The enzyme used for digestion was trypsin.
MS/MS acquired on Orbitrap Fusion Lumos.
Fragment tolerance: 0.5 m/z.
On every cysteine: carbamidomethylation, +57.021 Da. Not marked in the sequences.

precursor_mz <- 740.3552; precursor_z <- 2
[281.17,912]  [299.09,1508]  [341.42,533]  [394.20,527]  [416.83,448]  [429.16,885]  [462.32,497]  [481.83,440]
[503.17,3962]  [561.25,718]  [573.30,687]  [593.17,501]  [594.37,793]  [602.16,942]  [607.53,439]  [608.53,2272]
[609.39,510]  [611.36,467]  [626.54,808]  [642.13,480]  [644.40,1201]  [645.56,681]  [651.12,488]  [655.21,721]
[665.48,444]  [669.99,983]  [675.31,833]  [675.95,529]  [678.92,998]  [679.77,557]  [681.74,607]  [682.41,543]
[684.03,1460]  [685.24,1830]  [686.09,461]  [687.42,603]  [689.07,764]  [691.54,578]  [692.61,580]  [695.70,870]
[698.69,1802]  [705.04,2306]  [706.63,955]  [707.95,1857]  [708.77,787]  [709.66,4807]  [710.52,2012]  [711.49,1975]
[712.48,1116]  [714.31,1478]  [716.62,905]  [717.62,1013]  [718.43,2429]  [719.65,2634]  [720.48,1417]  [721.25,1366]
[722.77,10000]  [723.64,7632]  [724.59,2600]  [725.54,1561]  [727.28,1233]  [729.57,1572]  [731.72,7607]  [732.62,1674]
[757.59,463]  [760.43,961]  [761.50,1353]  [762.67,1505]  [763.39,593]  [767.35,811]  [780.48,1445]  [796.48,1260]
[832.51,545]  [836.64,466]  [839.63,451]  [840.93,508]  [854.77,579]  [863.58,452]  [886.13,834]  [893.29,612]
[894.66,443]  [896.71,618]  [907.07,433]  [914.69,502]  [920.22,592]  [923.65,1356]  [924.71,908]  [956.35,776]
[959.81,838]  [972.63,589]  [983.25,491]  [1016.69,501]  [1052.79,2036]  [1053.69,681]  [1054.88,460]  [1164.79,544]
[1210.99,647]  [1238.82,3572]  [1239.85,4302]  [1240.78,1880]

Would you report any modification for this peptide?
No, none to report.

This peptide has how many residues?
A total of 13 residues.

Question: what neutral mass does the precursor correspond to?
Evaluating 2 × (m/z − 1.00728) gives 1478.696 Da.

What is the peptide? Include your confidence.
{"LQGEETLTSENMK": "fairly high"}

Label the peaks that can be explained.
{"608.53": "y(5)", "709.66": "y(6)", "923.65": "y(8)", "1052.79": "y(9)", "1238.82": "y(11)", "684.03": "y(12)++", "959.81": "b(9)", "691.54": "y(6)-H2O", "1164.79": "y(10)-NH3", "854.77": "b(8)-H2O", "731.72": "precursor-H2O++", "609.39": "y(5) isotope", "710.52": "y(6) isotope", "924.71": "y(8) isotope", "1053.69": "y(9) isotope"}

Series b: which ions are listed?
b9.

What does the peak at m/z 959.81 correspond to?
The peak at m/z 959.81 comes from b(9), that is, the first 9 residues (LQGEETLTS), charge 1+.

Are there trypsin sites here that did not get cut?
No missed cleavages.